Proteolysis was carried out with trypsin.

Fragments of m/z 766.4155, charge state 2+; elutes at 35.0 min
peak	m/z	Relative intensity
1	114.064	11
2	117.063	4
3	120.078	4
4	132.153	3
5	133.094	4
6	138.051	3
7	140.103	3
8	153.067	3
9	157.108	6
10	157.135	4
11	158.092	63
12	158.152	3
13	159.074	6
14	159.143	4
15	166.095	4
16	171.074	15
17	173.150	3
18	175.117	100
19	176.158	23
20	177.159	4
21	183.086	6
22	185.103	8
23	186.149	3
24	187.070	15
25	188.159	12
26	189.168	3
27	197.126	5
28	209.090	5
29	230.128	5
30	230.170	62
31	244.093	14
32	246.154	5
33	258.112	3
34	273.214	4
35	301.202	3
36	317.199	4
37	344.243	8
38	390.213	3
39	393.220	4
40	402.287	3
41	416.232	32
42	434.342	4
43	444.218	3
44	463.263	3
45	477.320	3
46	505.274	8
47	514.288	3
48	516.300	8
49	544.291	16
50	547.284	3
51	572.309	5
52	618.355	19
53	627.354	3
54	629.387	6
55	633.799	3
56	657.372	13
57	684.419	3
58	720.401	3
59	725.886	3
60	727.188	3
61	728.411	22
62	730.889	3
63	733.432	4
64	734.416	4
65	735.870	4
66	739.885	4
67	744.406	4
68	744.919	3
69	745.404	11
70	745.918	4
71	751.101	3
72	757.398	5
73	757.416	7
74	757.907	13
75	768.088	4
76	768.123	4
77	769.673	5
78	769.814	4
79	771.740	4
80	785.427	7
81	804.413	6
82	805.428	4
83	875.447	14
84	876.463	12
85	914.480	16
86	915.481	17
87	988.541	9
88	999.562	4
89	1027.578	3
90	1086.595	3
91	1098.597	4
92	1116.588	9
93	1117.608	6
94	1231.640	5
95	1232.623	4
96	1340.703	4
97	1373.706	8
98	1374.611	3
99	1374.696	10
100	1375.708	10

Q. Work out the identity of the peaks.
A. y1 (175.12) | y2 (246.15) | y5 (505.27) | y6 (618.36) | y8 (804.41) | y9 (875.45) | y10 (988.54) | y11 (1116.59) | y12 (1231.64) | b1 (301.20) | b2 (416.23) | b3 (544.29) | b4 (657.37) | b5 (728.41) | b6 (785.43) | b7 (914.48) | b8 (1027.58) | b9 (1098.60) | y1-H2O (157.11) | y1-NH3 (158.09) | b12-NH3 (1340.70) | a1 (273.21) | a3 (516.30) | a8 (999.56) | p-H2O++ (757.42) | p-NH3++ (757.91) | SA internal (159.07) | GE internal (187.07) | DQ internal (244.09) | tag ion (230.17) | b7 isotope (915.48)

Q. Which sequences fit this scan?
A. [TMT6plex]-ADQLAGELATSAR [firm]

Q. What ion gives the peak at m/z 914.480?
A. m/z 914.480 = b7; the first 7 residues (ADQLAGE), charge 1+.

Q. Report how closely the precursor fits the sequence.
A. We calculate m/z 766.4175, so the error is -2.6 ppm.